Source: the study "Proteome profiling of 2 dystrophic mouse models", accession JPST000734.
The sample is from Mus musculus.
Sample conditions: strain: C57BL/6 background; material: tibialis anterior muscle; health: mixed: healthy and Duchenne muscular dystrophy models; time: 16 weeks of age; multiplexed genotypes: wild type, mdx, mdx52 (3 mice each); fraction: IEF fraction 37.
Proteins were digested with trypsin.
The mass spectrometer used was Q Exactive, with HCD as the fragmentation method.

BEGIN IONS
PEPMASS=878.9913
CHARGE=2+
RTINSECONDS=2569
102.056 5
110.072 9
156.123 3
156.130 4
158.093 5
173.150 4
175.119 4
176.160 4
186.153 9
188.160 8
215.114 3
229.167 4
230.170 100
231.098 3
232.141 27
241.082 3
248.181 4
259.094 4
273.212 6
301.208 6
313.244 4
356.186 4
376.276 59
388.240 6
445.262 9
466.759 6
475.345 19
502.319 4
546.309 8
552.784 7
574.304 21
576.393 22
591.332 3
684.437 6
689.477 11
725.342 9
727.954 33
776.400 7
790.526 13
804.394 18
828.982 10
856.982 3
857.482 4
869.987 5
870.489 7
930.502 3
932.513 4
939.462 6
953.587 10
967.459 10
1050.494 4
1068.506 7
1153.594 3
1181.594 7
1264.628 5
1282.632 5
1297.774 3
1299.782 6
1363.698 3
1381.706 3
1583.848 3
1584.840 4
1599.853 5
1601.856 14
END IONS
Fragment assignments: 376.276 -> y1 +K(tmt), 475.345 -> y2 +V, 576.393 -> y3 +T, 689.477 -> y4 +L, 790.526 -> y5 +T, 953.587 -> y6 +Y, 804.394 -> b5, 967.459 -> b6 +Y, 1068.506 -> b7 +T, 1181.594 -> b8 +L, 1282.632 -> b9 +T, 1381.706 -> b10 +V, 1050.494 -> b7-H2O, 1264.628 -> b9-H2O, 1363.698 -> b10-H2O, 776.400 -> a5, 939.462 -> a6, 1153.594 -> a8, 869.987 -> precursor-H2O++, 230.170 -> cleaved tag, 870.489 -> precursor-H2O++ 13C
Putative peptide: (tmt)-SDSGK(succ)YTLTVK(tmt) (probable, 90%)
Mods: a TMT 6/10/11-plex tag on the N-terminus, succinylation on K5 and a TMT 6/10/11-plex tag on K11
Monoisotopic mass: 1755.9660 Da
Error: +1.1 ppm
Intensity explained: 52%
Species: Mus musculus
Observed mass: 1755.968 Da
Order taken from the database: S1-K5